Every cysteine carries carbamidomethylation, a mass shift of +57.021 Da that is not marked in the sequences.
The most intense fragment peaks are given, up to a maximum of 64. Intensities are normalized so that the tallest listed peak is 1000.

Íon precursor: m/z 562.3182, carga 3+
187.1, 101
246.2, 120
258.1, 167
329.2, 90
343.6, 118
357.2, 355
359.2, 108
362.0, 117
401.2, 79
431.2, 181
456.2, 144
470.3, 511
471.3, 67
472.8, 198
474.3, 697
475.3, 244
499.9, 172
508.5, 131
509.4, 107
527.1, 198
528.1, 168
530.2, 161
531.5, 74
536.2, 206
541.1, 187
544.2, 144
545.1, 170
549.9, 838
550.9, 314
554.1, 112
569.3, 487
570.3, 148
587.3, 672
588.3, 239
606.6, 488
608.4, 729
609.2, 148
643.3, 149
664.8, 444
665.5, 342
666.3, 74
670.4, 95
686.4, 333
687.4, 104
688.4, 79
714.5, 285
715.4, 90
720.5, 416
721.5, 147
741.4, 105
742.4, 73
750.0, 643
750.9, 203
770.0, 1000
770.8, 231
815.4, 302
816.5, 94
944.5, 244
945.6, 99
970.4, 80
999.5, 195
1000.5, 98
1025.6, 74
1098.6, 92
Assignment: GEAVIVTAEEVIDIVK [high]
Formula: C75H129N17O26; Calculated mass: 1683.9295 Da; Measured neutral mass: 1683.933 Da
Marked peaks:
187.1	b2
246.2	y2
258.1	b3
357.2	b4
359.2	y3
456.2	y4-H2O
470.3	b5
471.3	b5 13C
472.8	y8^2+
474.3	y4
475.3	y4 13C
508.5	y9^2+
549.9	b11^2+
569.3	b6
587.3	y5
588.3	y5 13C
606.6	b12^2+
608.4	y11^2+
664.8	y12^2+
670.4	b7
686.4	y6
687.4	y6 13C
714.5	y13^2+
720.5	b14^2+
741.4	b8
750.0	y14^2+
770.0	b15^2+
815.4	y7
816.5	y7 13C
944.5	y8
945.6	y8 13C
999.5	b10
1000.5	b10 13C
1098.6	b11 or y10-H2O

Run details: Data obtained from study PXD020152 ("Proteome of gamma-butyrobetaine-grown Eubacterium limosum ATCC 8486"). The sample comes from Eubacterium limosum. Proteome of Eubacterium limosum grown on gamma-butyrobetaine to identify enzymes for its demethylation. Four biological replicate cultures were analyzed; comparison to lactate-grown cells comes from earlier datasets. The sample: strain: ATCC 8486; genome: CP019962.1; material: cells; treatment: gamma-butyrobetaine as growth substrate; dose: 50 mM; medium: defined anaerobic low salt medium. Peptides were generated by digestion with trypsin. Mass spectrometer: Orbitrap Fusion. Fragment masses are of low resolution, good to about 0.5 m/z.